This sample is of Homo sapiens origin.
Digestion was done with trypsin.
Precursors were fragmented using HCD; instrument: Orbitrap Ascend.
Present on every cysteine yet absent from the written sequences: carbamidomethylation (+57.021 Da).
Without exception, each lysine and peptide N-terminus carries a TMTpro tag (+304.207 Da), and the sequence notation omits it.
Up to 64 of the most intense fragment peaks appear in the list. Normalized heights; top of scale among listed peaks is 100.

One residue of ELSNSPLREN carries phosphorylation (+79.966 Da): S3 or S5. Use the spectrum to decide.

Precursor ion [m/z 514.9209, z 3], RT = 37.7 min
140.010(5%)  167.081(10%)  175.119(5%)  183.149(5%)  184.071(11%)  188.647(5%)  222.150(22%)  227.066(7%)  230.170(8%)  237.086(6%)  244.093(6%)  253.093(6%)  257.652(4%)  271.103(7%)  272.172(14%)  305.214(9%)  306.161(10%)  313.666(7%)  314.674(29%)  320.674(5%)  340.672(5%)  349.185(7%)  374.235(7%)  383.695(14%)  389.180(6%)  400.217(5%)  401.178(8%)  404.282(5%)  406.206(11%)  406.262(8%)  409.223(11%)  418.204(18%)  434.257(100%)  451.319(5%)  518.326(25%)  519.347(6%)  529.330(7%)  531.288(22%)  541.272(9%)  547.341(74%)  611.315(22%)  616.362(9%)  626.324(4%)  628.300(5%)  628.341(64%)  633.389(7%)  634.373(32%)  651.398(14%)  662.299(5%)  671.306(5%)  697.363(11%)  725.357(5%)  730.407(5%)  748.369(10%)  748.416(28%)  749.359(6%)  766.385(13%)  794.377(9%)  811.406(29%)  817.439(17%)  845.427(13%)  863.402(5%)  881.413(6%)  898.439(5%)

The modified site is S5, giving ELSNS[Phospho]PLREN. Checked against b3 at 634.373 and b4 at 748.416: S5 fits, no fit for S3.

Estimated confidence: confident, 99%
Annotation:
- 244.093: y2-H2O
- 305.214: intact tag
- 306.161: y5-NH3++
- 314.674: y5++
- 349.185: y6-H3PO4++
- 401.178: y3-NH3
- 406.206: y7-H3PO4++
- 406.262: a1
- 418.204: y3
- 434.257: b1
- 519.347: a2
- 529.330: b2-H2O
- 531.288: y4
- 547.341: b2
- 611.315: y5-NH3
- 616.362: b3-H2O
- 628.341: y5
- 634.373: b3
- 697.363: y6-H3PO4
- 730.407: b4-H2O
- 748.416: b4
- 811.406: y7-H3PO4
- 817.439: b5-H3PO4
- 898.439: y8-H3PO4